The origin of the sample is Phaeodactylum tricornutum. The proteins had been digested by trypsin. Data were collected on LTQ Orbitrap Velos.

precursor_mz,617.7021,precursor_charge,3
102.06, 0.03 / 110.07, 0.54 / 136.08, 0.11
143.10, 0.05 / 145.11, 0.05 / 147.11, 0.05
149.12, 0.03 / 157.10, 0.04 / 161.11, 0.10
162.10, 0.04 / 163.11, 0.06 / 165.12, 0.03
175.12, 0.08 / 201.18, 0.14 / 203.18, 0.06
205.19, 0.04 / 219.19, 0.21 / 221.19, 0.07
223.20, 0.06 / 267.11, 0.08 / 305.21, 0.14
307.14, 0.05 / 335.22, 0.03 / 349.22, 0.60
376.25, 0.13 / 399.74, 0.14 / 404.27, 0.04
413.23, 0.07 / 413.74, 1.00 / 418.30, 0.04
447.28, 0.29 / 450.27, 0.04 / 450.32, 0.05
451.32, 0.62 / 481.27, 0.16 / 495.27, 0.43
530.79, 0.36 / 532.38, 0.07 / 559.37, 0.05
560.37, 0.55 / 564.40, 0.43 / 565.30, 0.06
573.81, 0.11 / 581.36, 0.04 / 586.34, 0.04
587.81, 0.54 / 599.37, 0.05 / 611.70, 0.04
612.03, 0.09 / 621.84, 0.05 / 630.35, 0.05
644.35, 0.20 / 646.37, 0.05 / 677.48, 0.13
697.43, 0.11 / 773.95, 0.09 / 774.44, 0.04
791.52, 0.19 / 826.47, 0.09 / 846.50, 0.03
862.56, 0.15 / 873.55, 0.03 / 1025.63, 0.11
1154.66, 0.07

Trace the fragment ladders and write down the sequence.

For precursor m/z 617.7021 and charge 3+: neutral mass 1850.084 Da.

From the C-terminus, the y series, with water plus one proton (19.018) as its origin:
y1 451.32: +432.30 = K(+304.21)
y2 564.40: +113.08 = L/I
y3 677.48: +113.08 = L/I
y4 791.52: +114.04 = N
y5 862.56: +71.04 = A
y6 1025.63: +163.07 = Y
y7 1154.66: +129.03 = E
Spacing between the final y ion and MH+: 696.43 = an unresolved gap

Series: b; read from: N-terminus; start: a proton (1.007):
b1 376.25: +375.24 = A with the terminal +304.21
b2 447.28: +71.03 = A
b3 560.37: +113.09 = L/I
b4 697.43: +137.06 = H
b5 826.47: +129.04 = E

Assigned peptide (itraq8)-AAIHEYANLIK(itraq8), theoretical mass 1850.088 Da. The masses do not tell L from I, so that choice is not read from the ladders.

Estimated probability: 0.99
Annotation:
* 451.32 = y1 +K(itraq8)
* 564.40 = y2 +I
* 677.48 = y3 +L
* 791.52 = y4 +N
* 862.56 = y5 +A
* 1025.63 = y6 +Y
* 1154.66 = y7 +E
* 646.37 = y8++ +H
* 376.25 = b1 +(itraq8)-A
* 447.28 = b2 +A
* 560.37 = b3 +I
* 697.43 = b4 +H
* 349.22 = b4++
* 826.47 = b5 +E
* 413.74 = b5++
* 495.27 = b6++ +Y
* 530.79 = b7++ +A
* 587.81 = b8++ +N
* 644.35 = b9++ +L
* 532.38 = a3
* 611.70 = precursor-H2O+++
* 612.03 = precursor-NH3+++
* 267.11 = internal HE
* 102.06 = immonium E
* 110.07 = immonium H
* 136.08 = immonium Y
* 305.21 = cleaved tag